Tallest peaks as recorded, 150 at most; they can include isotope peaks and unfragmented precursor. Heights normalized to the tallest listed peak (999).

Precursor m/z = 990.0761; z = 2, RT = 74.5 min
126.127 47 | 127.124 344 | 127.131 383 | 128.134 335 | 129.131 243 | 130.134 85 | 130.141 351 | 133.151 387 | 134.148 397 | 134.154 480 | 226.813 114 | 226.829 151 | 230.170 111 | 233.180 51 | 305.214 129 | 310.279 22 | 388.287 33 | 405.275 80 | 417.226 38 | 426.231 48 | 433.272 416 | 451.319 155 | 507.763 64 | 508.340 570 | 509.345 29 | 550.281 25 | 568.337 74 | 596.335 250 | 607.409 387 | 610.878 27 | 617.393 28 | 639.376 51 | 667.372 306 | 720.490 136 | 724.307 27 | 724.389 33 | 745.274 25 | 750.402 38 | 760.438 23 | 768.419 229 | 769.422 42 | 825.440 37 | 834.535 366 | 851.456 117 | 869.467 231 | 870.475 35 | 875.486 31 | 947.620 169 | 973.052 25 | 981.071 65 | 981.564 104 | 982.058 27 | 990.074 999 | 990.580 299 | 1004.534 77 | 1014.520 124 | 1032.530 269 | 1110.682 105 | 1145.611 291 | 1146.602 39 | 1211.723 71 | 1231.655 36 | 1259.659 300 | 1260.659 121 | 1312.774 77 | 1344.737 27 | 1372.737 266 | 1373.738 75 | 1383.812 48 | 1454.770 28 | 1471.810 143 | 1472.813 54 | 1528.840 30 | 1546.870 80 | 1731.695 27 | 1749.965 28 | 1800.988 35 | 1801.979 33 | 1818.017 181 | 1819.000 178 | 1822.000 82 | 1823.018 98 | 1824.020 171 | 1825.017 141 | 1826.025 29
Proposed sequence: (+304.21)-QYATTYINIVGK(+304.21) 0.99
Modifications: a TMTpro tag on the N-terminus and a TMTpro tag on K12; Matched intensity: 84%; Bond coverage: 11 of 11; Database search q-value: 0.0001; Residues whose order the peaks leave open: none
Ion assignments:
451.319	y1
508.340	y2
607.409	y3
720.490	y4
834.535	y5
947.620	y6
1110.682	y7
1211.723	y8
1312.774	y9
1383.812	y10
1546.870	y11
433.272	b1
596.335	b2
667.372	b3
768.419	b4
869.467	b5
1032.530	b6
1145.611	b7
1259.659	b8
1372.737	b9
1471.810	b10
1528.840	b11
750.402	b4-H2O
851.456	b5-H2O
1014.520	b6-H2O
1454.770	b10-NH3
405.275	a1
568.337	a2
639.376	a3
1004.534	a6
1231.655	a8
1344.737	a9
981.071	precursor-H2O++
981.564	precursor-NH3++
990.074	precursor++
305.214	cleaved tag
126.127	reporter
127.124	reporter
127.131	reporter
128.134	reporter
129.131	reporter
130.134	reporter
130.141	reporter
133.151	reporter
134.148	reporter
134.154	reporter
509.345	y2 M+1
769.422	b4 M+1
870.475	b5 M+1
982.058	precursor-NH3++ M+1
990.580	precursor++ M+1
1260.659	b8 M+1
1373.738	b9 M+1
1472.813	b10 M+1

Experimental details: The protease here was trypsin. The mass spectrometer used for acquisition was Orbitrap Fusion Lumos.